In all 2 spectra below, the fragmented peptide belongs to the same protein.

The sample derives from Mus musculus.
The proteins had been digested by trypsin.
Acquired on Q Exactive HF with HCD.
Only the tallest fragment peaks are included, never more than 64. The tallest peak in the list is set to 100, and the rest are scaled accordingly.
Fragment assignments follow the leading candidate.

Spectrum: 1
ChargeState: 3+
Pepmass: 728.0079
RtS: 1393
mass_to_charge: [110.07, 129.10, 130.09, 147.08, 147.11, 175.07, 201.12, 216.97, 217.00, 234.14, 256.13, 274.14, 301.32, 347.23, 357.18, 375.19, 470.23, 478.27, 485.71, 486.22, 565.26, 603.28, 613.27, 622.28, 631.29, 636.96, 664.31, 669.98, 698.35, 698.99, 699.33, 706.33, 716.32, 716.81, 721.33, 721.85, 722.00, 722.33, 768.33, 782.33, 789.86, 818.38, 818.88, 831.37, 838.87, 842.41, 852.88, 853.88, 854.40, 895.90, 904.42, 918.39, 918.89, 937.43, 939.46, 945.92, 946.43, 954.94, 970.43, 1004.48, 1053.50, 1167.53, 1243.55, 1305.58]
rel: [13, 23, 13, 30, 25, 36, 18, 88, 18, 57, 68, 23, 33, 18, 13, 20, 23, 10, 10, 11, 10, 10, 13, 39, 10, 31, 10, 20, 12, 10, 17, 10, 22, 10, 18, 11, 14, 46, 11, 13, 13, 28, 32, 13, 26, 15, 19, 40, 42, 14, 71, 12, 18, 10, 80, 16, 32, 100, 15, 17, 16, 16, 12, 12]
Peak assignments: 147.11 = y1 +K; 234.14 = y2 +S; 347.23 = y3 +L; 478.27 = y4 +M; 698.35 = y6 +GY; 842.41 = y8 +GS; 939.46 = y9 +P; 470.23 = y9^2; 1053.50 = y10 +N; 1167.53 = y11 +N; 721.33 = y13^2 +HH; 789.86 = y14^2 +H; 818.38 = y15^2 +G; 853.88 = y16^2 +A; 904.42 = y17^2 +T; 954.94 = y18^2 +T; 636.96 = y18^3; 1004.48 = y19^2 +V; 669.98 = y19^3; 175.07 = b2 +SS; 274.14 = b3 +V; 375.19 = b4 +T; 565.26 = b11^2; 1243.55 = b12 +N; 622.28 = b12^2; 699.33 = b14^2 +PG; 852.88 = b17^2 +SGY; 918.39 = b18^2 +M; 129.10 = y1-H2O; 130.09 = y1-NH3; 895.90 = y17-NH3^2; 945.92 = y18-H2O^2; 946.43 = y18-NH3^2; 256.13 = b3-H2O; 357.18 = b4-H2O; 613.27 = b12-H2O^2; 147.08 = a2; 722.00 = precursor-H2O^3; 722.33 = precursor-NH3^3; 201.12 = internal-VT; 110.07 = imm(H); 818.88 = y15^2 iso1; 918.89 = b18^2 iso1
Peptide: SSVTTAGHHHNNPGSGYMLSK
Match confidence: confident, 99%

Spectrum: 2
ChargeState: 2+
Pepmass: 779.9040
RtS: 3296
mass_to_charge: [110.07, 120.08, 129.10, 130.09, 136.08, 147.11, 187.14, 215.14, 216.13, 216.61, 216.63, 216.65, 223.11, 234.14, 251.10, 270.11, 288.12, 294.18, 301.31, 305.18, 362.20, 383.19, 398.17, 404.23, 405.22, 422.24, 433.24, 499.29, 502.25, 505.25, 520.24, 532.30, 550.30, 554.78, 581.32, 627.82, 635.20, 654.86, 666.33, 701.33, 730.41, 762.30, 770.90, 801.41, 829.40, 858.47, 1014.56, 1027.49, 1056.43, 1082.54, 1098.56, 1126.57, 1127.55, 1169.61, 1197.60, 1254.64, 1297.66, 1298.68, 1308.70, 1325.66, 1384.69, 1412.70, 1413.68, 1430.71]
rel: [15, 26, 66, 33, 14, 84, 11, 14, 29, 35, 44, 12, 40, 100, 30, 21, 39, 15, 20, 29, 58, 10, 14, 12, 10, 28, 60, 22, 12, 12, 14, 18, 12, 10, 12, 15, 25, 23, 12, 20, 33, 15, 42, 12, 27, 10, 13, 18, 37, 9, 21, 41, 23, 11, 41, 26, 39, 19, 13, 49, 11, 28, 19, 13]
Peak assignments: 147.11 = y1 +K; 234.14 = y2 +S; 305.18 = y3 +A; 362.20 = y4 +G; 433.24 = y5 +A; 532.30 = y6 +V; 730.41 = y8 +PT; 858.47 = y9 +Q; 1014.56 = y10 +R; 581.32 = y11^2 +F; 1308.70 = y12 +F; 654.86 = y12^2; 251.10 = b2 +SY; 398.17 = b3 +F; 701.33 = b5 +FR; 829.40 = b6 +Q; 1027.49 = b8 +PT; 1126.57 = b9 +V; 1197.60 = b10 +A; 1254.64 = b11 +G; 627.82 = b11^2; 1325.66 = b12 +A; 1412.70 = b13 +S; 129.10 = y1-H2O; 130.09 = y1-NH3; 216.13 = y2-H2O; 505.25 = b8-H2O^2; 554.78 = b9-H2O^2; 223.11 = a2; 1169.61 = a10; 1297.66 = a12; 770.90 = precursor-H2O^2; 120.08 = imm(F); 136.08 = imm(Y)
Peptide: SYFFRQPTVAGASK
Match confidence: confident, 99%

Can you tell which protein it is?
Glutamate receptor ionotropic, NMDA 2B (Grin2b, Q01097).

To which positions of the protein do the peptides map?
SSVTTAGHHHNNPGSGYMLSK (1353-1373), SYFFRQPTVAGASK (1401-1414).

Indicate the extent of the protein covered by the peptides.
In residues: 35 of 1482, or 2%.